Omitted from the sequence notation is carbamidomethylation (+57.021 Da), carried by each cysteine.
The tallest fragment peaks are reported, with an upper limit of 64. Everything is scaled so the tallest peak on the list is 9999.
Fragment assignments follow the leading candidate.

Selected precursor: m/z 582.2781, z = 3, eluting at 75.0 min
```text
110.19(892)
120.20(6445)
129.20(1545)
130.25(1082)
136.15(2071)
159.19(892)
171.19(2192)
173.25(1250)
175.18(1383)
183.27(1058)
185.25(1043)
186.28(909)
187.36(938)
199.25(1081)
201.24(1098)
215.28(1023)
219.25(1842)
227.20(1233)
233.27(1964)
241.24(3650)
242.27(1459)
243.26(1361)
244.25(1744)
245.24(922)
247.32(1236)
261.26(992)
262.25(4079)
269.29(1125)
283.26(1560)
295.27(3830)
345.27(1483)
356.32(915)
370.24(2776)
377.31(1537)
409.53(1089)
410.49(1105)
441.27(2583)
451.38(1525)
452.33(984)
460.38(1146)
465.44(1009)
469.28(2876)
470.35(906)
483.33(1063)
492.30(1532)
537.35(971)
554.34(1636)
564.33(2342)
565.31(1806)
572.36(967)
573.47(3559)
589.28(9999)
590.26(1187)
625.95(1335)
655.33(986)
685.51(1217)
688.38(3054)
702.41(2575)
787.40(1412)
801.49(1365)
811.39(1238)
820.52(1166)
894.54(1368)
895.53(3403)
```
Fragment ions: 175.18 -> y1, 262.25 -> y2, 377.31 -> y3, 492.30 -> y4, 589.28 -> y5, 295.27 -> y5 2+, 688.38 -> y6, 787.40 -> y7, 655.33 -> b6, 811.39 -> b8, 244.25 -> y2-H2O, 572.36 -> y5-NH3, 283.26 -> a2, 120.20 -> imm F, 136.15 -> imm Y, 590.26 -> y5 isotope
Best match: YFTDAGVGFVVPDDSR
Est. probability: 99%
Modifications: none | Molecular formula: C79H113N19O26 | Monoisotopic mass: 1743.8104 Da | Precursor mass error: +1.2 ppm | Share of listed intensity explained: 37% | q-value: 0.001 | Measured neutral mass: 1743.812 Da | Residues the ladder does not order: Y1-G6, V7-G8

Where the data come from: The sample is from Salmonella phage SPN3US. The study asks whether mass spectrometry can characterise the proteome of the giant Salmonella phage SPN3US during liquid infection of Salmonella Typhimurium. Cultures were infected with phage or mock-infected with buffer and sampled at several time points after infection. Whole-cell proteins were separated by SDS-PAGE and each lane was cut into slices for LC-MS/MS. Conditions of this sample: material: cells; medium: M9CA medium with glucose. The protease used was trypsin. MS used: Orbitrap Fusion Lumos. Fragments were measured at unit resolution, so match them within 0.5 m/z.